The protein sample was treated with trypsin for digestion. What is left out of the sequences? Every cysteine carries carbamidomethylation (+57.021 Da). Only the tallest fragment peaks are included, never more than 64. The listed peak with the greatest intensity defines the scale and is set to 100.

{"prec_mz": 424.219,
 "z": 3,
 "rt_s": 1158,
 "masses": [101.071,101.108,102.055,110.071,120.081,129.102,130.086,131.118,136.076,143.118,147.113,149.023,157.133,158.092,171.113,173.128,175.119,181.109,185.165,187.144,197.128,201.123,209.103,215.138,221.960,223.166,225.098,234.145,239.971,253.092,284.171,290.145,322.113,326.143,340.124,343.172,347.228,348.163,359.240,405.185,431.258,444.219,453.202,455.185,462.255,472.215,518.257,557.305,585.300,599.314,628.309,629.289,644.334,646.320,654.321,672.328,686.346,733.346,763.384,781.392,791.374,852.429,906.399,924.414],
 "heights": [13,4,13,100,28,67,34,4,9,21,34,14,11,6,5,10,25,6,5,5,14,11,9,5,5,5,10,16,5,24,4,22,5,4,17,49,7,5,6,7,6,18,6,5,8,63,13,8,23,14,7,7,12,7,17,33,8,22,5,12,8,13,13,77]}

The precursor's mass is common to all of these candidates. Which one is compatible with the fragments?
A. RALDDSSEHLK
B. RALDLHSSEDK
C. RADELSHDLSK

Option: C; peptide: RADELSHDLSK. Matched b and y ions by option: 1 for A, 1 for B and 11 for C.

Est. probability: 99%
Peak annotations: y1 at 147.113; y2 at 234.145; y3 at 347.228; y4 at 462.255; y5 at 599.314; y6 at 686.346; b3 at 343.172; b4 at 472.215; b5 at 585.300; b6 at 672.328; b8 at 924.414; y1-H2O at 129.102; y1-NH3 at 130.086; b3-NH3 at 326.143; b4-NH3 at 455.185; b6-H2O at 654.321; b7-H2O at 791.374; b8-H2O at 906.399; a4 at 444.219; a5 at 557.305; a6 at 644.334; int LS-CO at 173.128; int LS at 201.123; int SH at 225.098; int HD at 253.092; int SHD-H2O at 322.113; int SHD at 340.124; imm(K) at 101.108; imm(E) at 102.055; imm(H) at 110.071